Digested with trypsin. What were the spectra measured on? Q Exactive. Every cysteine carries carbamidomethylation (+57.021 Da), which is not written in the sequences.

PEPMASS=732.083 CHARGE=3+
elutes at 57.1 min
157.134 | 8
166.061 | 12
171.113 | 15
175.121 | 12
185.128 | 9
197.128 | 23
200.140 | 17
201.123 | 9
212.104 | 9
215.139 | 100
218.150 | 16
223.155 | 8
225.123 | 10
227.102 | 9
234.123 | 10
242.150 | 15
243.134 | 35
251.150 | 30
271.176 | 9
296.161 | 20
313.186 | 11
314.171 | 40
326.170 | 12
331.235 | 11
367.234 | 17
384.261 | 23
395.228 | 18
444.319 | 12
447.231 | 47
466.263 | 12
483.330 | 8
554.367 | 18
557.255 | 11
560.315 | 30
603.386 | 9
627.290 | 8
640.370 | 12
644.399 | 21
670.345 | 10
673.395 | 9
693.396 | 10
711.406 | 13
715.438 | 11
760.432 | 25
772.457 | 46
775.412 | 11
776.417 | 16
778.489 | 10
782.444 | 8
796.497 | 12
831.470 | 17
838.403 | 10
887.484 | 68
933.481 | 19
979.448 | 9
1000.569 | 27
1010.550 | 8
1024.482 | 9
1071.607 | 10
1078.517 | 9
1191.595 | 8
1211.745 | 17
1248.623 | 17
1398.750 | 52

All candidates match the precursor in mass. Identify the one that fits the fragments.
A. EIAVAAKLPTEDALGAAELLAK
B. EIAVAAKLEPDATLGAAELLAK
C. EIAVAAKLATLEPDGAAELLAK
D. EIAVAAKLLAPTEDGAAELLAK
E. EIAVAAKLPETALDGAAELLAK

E. The b and y ion matches total 11 for A, 10 for B, 11 for C, 11 for D and 13 for E.

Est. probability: 99%
Peaks accounted for: y2 +AK at 218.150, y3 +L at 331.235, y4 +L at 444.319, y6 +AE at 644.399, y7 +A at 715.438, y8 +G at 772.457, y9 +D at 887.484, y10 +L at 1000.569, y11 +A at 1071.607, y14 +PET at 1398.750, b2 +EI at 243.134, b3 +A at 314.171, b8 at 796.497, y2-18 at 200.140, y2-17 at 201.123, b2-18 at 225.123, b3-18 at 296.161, b4-18 at 395.228, b5-18 at 466.263, b8-18 at 778.489, a2 at 215.139, internal-IA-28 at 157.134, internal-AV at 171.113, internal-IA at 185.128, internal-PE at 227.102, internal-AVA at 242.150, internal-AAK at 271.176, internal-AVAA at 313.186, internal-AAKL at 384.261
Probable second peptide in the scan: VSEQTYRDVLGLASLLGSGRA (3+, m/z 731.40): y5 at 447.231, y6 at 560.315, y7 at 673.395, y8 at 760.432, y9 at 831.470, b8 at 979.448, b9 at 1078.517, b10 at 1191.595, b11 at 1248.623